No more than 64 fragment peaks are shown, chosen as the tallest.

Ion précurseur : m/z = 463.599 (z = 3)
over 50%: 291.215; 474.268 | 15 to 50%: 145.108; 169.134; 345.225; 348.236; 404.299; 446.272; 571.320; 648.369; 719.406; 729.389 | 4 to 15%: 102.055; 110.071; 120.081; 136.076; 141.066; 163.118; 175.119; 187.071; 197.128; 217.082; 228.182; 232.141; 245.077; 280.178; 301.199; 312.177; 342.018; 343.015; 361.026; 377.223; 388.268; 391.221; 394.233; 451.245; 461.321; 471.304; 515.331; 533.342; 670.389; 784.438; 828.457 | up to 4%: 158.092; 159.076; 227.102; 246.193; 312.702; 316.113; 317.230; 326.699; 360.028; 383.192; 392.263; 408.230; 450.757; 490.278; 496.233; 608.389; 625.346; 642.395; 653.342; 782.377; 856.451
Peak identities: {"y(1)": 291.22, "y(2)": 404.30, "y(3)": 533.34, "y(4)": 648.37, "y(5)": 719.41, "b(1)": 232.14, "b(2)": 345.23, "b(3)": 474.27, "b(4)": 571.32, "b(5)": 670.39, "b(7)": 856.45, "y(3)-H2O": 515.33, "a(2)": 317.23, "a(3)": 446.27, "a(5)": 642.40, "a(7)": 828.46, "int AD-CO": 159.08, "int PV-CO": 169.13, "int AD": 187.07, "int PV": 197.13, "int DE-CO": 217.08, "int EP": 227.10, "int DE": 245.08, "int ADE": 316.11, "int PVAD": 383.19, "imm. E": 102.06, "tag ion": 145.11}
Candidates:
1. [iTRAQ4plex]-SLEPVADELK[iTRAQ4plex] (99%)
Formula: C56[13C]6H105N13[15N]2O20; Monoisotopic mass: 1387.7802 Da; Share of listed intensity explained: 68%; Backbone bonds with an ion: 9 of 9; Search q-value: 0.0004; Taxon: Mus musculus; Termini: one end was not made by the enzyme

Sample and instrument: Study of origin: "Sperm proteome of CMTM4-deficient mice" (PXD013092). Sample: Mus musculus. Sample conditions: material: sperm; itraq mix: Cmtm4 knockout and wild type. Protease for the digest: trypsin. MS instrument: Q Exactive.